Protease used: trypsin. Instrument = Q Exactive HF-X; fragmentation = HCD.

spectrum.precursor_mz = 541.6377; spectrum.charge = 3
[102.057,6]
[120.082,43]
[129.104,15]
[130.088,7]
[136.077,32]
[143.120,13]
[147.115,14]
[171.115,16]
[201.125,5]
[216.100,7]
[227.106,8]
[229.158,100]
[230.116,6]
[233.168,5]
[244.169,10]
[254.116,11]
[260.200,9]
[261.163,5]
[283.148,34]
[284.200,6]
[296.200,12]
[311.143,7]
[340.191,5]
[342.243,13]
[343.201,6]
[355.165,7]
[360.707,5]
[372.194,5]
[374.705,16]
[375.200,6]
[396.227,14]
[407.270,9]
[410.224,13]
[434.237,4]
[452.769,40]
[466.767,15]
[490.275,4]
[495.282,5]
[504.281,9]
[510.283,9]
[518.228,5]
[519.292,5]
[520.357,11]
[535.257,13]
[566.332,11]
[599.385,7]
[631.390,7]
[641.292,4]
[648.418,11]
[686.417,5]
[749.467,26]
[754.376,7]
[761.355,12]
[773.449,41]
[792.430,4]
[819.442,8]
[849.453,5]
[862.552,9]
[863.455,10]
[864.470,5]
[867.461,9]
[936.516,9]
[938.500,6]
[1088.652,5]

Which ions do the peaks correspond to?
102.06 immonium E; 120.08 immonium F; 129.10 y1-H2O; 130.09 y1-NH3; 136.08 immonium Y; 147.12 y1; 216.10 a2; 260.20 y2; 340.19 internal PEL; 343.20 internal LTQ; 355.17 b3-NH3; 372.19 b3; 407.27 y3; 490.28 internal TQLF; 518.23 b4-NH3; 520.36 y4; 535.26 b4; 631.39 y5-NH3; 648.42 y5; 749.47 y6; 761.36 b6; 862.55 y7; 1088.65 y9

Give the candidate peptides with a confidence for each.
- NEKYPELTQLFLK (99%)

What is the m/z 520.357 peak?
Identity of m/z 520.357: y4 - the last 4 residues (LFLK), charge 1+.

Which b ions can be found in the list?
b3, b4 and b6.

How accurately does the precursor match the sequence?
Calculated m/z 541.6311 implies an error of +12.1 ppm.